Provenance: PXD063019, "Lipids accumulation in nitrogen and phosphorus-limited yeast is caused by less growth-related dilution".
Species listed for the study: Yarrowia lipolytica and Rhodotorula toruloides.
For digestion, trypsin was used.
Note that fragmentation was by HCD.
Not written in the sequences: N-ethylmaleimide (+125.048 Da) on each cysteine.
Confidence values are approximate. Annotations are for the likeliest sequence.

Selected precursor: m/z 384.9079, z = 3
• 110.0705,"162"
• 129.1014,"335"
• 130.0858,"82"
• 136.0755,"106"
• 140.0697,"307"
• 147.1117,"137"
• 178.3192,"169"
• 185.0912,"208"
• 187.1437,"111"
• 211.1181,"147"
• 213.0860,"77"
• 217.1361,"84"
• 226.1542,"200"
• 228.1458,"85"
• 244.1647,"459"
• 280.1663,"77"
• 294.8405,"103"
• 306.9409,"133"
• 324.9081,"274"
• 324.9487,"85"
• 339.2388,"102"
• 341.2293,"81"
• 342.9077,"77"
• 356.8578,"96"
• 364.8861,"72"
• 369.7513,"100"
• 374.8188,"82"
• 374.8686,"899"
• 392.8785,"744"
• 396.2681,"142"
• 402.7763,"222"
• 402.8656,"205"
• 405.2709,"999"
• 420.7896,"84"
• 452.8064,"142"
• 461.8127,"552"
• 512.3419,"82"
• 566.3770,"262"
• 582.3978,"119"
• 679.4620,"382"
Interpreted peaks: y1 +K at 147.1117; y2 +P at 244.1647; y5 +PLK at 582.3978; y6^2 +R at 369.7513; y7^2 +A at 405.2709; y8^2 +L at 461.8127; y9^2 +T at 512.3419; y1-H2O at 129.1014; y1-NH3 at 130.0858; y2-H2O at 226.1542; b2-H2O at 213.0860; internal-PLK at 339.2388; internal-LAR at 341.2293
Best hit: ETLARPLKPK - confident
Modified residues: none
Theoretical neutral mass: 1151.7026 Da
Matched intensity: 38%
Backbone bonds with an ion: 7 of 9
Observed mass: 1151.702 Da
Stretches of unproven order: P6-K8